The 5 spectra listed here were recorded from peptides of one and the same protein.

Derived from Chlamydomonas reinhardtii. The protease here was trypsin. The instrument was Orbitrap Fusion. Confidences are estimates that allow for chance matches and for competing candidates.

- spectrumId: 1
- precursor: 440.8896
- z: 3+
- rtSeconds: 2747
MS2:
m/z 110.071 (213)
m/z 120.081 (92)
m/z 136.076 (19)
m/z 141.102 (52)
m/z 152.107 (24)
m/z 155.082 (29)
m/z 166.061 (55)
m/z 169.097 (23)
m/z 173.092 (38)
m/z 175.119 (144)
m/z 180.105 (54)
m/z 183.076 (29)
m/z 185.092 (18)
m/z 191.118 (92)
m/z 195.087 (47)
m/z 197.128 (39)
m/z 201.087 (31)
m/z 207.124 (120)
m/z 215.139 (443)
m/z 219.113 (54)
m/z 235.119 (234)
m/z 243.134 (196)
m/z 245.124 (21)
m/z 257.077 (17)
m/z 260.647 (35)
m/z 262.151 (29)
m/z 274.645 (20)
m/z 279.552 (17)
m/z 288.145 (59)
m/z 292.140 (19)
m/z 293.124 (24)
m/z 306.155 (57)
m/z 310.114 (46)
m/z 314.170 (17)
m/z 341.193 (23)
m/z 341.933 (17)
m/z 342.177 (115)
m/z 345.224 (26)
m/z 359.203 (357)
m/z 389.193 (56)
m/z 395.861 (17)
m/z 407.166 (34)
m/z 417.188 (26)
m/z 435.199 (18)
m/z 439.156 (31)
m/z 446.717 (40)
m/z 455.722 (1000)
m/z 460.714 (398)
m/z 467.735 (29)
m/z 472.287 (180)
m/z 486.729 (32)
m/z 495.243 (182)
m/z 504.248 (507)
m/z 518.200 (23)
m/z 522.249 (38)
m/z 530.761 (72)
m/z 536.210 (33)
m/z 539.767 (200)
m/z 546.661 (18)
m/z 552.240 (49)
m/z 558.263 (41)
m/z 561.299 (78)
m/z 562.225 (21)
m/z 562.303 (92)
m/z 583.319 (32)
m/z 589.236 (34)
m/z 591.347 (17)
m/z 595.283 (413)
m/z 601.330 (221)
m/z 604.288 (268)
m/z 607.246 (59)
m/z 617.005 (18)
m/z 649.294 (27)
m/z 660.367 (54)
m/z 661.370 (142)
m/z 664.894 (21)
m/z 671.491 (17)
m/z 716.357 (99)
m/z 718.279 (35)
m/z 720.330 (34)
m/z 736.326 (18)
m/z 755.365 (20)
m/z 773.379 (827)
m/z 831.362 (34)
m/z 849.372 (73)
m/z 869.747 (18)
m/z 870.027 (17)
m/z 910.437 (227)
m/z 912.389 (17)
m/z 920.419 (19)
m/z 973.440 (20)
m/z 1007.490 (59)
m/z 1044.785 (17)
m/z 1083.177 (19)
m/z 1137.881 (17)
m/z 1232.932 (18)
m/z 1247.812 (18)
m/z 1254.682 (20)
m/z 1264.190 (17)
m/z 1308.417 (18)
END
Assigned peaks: y1 +R at 175.119; y2 +S at 262.151; y3 +P at 359.203; y3 2+ at 180.105; y4 +L at 472.287; y5 +E at 601.330; y6 +D at 716.357; y7 +G at 773.379; y8 +H at 910.437; y8 2+ at 455.722; y9 +P at 1007.490; y9 2+ at 504.248; y10 2+ +A at 539.767; y11 2+ +E at 604.288; b2 +LE at 243.134; b3 +A at 314.170; b5 2+ +PH at 274.645; b7 +GD at 720.330; b8 +E at 849.372; y2-NH3 at 245.124; y3-H2O at 341.193; y3-NH3 at 342.177; y5-H2O at 583.319; y7-H2O at 755.365; y8-H2O 2+ at 446.717; y9-H2O 2+ at 495.243; y10-H2O 2+ at 530.761; y11-H2O 2+ at 595.283; b8-H2O at 831.362; a2 at 215.139; AP-CO internal at 141.102; AP internal at 169.097; EA-CO internal at 173.092; EA-H2O internal at 183.076; PS internal at 185.092; HG internal at 195.087; EA internal at 201.087; PH-CO internal at 207.124; PH internal at 235.119; PHG internal at 292.140; APH internal at 306.155; HGD internal at 310.114; PHGD internal at 407.166; EAPH internal at 435.199; HGDE internal at 439.156; PHGDE internal at 536.210; PHGDEL internal at 649.294; Imm-H at 110.071
Sequence: LEAPHGDELPSR (99%)

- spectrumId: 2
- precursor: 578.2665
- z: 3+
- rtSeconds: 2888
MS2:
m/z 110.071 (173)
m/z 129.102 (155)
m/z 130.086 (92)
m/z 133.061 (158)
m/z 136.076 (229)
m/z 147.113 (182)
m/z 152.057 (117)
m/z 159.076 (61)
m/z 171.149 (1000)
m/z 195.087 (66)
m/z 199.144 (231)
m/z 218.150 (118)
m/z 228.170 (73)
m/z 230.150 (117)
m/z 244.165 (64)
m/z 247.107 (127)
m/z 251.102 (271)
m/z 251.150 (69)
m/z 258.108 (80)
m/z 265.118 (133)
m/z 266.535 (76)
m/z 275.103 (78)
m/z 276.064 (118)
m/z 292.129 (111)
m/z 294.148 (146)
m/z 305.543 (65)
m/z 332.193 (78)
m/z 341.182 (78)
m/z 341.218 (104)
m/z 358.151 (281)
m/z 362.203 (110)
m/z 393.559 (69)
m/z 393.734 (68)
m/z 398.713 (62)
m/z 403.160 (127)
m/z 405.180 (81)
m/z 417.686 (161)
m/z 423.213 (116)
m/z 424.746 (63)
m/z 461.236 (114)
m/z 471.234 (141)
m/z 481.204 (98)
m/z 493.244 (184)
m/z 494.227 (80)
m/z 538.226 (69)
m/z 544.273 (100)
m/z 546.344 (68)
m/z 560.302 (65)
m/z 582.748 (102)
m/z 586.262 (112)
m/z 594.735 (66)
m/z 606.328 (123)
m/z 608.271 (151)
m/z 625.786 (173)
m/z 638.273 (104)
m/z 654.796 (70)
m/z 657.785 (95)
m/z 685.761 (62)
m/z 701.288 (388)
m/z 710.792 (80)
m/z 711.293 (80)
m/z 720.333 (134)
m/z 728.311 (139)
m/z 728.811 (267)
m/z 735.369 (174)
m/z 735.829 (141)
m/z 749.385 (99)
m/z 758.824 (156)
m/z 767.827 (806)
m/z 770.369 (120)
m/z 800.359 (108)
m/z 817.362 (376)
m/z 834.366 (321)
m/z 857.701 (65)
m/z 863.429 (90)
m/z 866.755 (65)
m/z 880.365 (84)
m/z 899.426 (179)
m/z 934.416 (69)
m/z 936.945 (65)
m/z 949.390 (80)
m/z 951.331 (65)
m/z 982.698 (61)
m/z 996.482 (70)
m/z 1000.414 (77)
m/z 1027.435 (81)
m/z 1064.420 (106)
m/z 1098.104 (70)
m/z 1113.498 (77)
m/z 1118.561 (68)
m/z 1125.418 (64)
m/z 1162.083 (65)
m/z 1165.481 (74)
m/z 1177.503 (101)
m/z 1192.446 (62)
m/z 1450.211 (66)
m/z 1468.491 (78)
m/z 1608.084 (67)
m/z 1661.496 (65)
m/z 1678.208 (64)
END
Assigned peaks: y1 +K at 147.113; y2 +M[+15.9949] at 294.148; y4 +AE at 494.227; y5 +N at 608.271; y7 +PE at 834.366; y7 2+ at 417.686; y8 +D at 949.390; y9 +D at 1064.420; y10 +L at 1177.503; y11 2+ +H at 657.785; y13 2+ +YG at 767.827; y14 2+ +V at 817.362; b2 +VV at 199.144; b3 +Y at 362.203; b8 at 899.426; b9 +P at 996.482; y1-H2O at 129.102; y1-NH3 at 130.086; y2-CH4SO at 230.150; y3-H2O at 405.180; y5-CH4SO at 544.273; y7-CH4SO at 770.369; y9-CH4SO at 1000.414; y10-CH4SO at 1113.498; y11-CH4SO 2+ at 625.786; y13-CH4SO 2+ at 735.829; y13-H2O 2+ at 758.824; a2 at 171.149; YGH internal at 358.151; YGHL internal at 471.234; HLDD internal at 481.204; Imm-H at 110.071; Imm-Y at 136.076
Sequence: VVYGHLDDPENAEM[+15.9949]K (99%)

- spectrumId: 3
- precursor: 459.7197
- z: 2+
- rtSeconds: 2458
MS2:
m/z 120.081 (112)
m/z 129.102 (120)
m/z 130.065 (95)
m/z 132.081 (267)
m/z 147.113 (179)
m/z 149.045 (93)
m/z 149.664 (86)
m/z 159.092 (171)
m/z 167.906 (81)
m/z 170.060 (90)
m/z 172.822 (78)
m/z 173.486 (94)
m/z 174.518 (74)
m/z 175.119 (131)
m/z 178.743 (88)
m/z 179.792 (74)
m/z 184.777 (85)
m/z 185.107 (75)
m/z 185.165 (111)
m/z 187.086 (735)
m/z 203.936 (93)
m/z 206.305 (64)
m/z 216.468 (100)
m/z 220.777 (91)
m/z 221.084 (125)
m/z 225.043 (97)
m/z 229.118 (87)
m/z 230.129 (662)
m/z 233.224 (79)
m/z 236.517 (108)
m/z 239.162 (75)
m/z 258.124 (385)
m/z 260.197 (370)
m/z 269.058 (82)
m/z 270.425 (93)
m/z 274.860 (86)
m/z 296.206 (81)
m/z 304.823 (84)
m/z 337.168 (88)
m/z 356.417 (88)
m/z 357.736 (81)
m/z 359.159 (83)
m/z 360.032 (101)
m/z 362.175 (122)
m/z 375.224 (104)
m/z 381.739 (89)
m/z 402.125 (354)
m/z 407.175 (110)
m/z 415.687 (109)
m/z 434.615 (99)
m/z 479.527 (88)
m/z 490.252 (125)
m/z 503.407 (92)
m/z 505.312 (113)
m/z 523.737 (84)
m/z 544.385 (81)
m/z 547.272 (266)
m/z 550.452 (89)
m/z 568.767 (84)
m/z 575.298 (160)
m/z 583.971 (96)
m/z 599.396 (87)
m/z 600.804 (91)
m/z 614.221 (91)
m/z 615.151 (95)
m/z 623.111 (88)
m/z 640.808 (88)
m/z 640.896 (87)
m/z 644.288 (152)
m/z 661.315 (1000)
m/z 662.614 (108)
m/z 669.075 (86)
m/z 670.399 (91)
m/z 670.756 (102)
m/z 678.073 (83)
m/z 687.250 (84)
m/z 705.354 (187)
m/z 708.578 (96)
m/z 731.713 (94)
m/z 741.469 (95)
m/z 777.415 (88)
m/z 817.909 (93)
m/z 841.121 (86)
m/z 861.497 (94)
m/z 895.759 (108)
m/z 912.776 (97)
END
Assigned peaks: y1 +K at 147.113; y2 +I at 260.197; y3 +D at 375.224; y4 +D at 490.252; y5 +G at 547.272; y6 +N at 661.315; b2 +AW at 258.124; y1-H2O at 129.102; y6-NH3 at 644.288; y7-NH3 2+ at 415.687; a2 at 230.129; NGDD internal at 402.125; Imm-W at 159.092
Sequence: AWNGDDIK (99%)

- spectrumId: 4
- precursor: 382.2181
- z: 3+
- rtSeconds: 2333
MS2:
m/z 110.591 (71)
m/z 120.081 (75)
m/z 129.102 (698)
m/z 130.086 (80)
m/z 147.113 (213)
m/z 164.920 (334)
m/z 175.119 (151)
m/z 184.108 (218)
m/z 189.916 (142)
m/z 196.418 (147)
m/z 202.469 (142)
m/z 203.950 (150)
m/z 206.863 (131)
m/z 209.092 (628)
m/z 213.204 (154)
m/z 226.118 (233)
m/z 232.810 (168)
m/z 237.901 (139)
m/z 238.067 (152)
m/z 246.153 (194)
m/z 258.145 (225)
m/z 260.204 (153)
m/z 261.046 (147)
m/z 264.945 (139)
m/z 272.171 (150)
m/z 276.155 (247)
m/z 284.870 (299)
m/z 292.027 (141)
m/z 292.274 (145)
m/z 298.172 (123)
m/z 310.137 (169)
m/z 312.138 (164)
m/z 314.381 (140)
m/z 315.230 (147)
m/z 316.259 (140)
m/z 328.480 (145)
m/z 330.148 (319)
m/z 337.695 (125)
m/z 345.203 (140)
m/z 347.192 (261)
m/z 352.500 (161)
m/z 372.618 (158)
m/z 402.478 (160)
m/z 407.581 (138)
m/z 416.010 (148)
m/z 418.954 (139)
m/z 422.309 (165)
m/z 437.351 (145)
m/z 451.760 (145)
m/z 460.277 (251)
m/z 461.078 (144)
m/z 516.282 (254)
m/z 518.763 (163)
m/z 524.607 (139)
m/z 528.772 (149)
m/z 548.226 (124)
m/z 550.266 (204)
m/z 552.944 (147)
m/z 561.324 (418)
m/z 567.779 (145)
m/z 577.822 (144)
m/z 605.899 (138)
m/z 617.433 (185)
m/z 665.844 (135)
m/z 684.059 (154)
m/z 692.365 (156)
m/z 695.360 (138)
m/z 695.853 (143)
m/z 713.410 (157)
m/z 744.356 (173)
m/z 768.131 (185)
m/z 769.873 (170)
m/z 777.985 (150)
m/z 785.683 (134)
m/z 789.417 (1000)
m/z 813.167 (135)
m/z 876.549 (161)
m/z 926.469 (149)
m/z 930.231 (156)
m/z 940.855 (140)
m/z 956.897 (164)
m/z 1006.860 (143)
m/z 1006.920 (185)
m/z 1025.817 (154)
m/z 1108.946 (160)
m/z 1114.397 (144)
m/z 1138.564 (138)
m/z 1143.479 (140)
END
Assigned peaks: y1 +K at 147.113; y2 +E at 276.155; y3 +A at 347.192; y4 +L at 460.277; y5 +T at 561.324; y6 +M at 692.365; y7 +P at 789.417; y9 2+ +NK at 516.282; y1-H2O at 129.102; y1-NH3 at 130.086; y2-H2O at 258.145
Sequence: LNKPMTLAEK (99%)

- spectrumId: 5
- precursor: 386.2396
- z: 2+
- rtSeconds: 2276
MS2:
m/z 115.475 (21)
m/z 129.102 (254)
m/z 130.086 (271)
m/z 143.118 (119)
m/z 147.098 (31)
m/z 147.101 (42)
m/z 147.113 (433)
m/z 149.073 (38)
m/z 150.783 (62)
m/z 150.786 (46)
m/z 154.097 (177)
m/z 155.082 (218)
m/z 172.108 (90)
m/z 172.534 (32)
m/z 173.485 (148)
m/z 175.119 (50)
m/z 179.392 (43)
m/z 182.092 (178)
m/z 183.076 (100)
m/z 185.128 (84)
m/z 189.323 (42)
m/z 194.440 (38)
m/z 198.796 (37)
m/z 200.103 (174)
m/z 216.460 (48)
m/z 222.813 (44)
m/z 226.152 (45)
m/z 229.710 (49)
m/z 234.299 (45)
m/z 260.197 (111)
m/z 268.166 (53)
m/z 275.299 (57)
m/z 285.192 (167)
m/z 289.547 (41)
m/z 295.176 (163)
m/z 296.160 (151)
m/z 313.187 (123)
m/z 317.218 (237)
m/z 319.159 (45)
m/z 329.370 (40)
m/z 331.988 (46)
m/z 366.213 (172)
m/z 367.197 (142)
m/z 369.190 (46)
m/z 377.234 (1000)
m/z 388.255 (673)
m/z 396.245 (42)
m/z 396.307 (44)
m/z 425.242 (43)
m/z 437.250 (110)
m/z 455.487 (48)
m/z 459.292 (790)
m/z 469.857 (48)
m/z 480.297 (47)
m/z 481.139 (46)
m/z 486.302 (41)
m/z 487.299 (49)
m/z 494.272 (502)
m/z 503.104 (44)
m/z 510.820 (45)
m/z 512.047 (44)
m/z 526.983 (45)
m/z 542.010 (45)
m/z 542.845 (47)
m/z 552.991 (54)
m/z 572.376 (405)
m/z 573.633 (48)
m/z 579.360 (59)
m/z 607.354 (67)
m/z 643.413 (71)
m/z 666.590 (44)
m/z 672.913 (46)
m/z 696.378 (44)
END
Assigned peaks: y1 +K at 147.113; y2 +I at 260.197; y3 +G at 317.218; y4 +A at 388.255; y5 +A at 459.292; y6 +L at 572.376; y7 +A at 643.413; b2 +QA at 200.103; b3 +L at 313.187; y1-H2O at 129.102; y1-NH3 at 130.086; b2-H2O at 182.092; b2-NH3 at 183.076; b3-H2O at 295.176; b3-NH3 at 296.160; b4-H2O at 366.213; b4-NH3 at 367.197; b5-H2O at 437.250; b6-H2O at 494.272; b7-H2O at 607.354; a2 at 172.108; a3 at 285.192; prec-H2O 2+ at 377.234; AL internal at 185.128
Sequence: QALAAGIK (99%)

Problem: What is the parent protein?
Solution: Aconitate hydratase, mitochondrial (CHLRE_01g042750v5, A0A2K3E7I5).

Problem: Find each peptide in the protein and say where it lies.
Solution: LNKPMTLAEK (90-99), VVYGHLDDPENAEMK (100-114), QALAAGIK (443-450), LEAPHGDELPSR (565-576), AWNGDDIK (617-624).

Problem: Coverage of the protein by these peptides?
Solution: 53 of 828 residues; coverage 6%.